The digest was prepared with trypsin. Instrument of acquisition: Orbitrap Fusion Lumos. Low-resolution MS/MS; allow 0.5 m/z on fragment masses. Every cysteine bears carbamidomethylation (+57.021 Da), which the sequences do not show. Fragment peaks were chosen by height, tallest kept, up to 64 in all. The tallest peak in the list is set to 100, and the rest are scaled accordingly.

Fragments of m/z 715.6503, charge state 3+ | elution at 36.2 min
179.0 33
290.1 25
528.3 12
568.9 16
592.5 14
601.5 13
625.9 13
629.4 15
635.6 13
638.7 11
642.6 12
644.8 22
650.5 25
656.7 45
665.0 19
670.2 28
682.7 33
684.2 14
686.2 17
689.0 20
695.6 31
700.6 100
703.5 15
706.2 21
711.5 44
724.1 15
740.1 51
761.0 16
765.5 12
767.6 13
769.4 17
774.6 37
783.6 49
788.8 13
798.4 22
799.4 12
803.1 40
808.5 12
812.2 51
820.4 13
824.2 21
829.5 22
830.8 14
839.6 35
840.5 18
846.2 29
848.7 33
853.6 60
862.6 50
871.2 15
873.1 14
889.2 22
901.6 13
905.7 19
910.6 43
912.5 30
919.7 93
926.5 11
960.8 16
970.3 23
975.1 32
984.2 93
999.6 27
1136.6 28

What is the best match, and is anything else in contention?
RNEQTGLLSHGGGGGGSGTNEC (99%)

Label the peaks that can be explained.
y1 = 179.0, y2-H2O = 290.1, b4 = 528.3, b10++ = 568.9, b12++ = 625.9, b5 = 629.4, b21+++ = 656.7, b14++ = 682.7, b6 = 686.2, y7-H2O = 706.2, b15++ = 711.5, y7 = 724.1, b16++ = 740.1, b17-H2O++ = 774.6, b17++ = 783.6, b18-H2O++ = 803.1, b18++ = 812.2, b19-H2O++ = 853.6, b19++ = 862.6, b20-H2O++ = 910.6, b8 = 912.5, b20++ = 919.7, b21-H2O++ = 975.1, b21++ = 984.2, b9 = 999.6, b10 = 1136.6

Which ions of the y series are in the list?
y1 and y7.

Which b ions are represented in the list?
b4, b5, b6, b8, b9, b10, b12, b14, b15, b16, b17, b18, b19, b20 and b21.

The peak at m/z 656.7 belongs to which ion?
Identity of m/z 656.7: b21+++ - the first 21 residues (RNEQTGLLSHGGGGGGSGTNE), charge 3+.

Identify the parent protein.
Basal cell adhesion molecule (BCAM, A0ABM5ETE6), residues 612 to 633.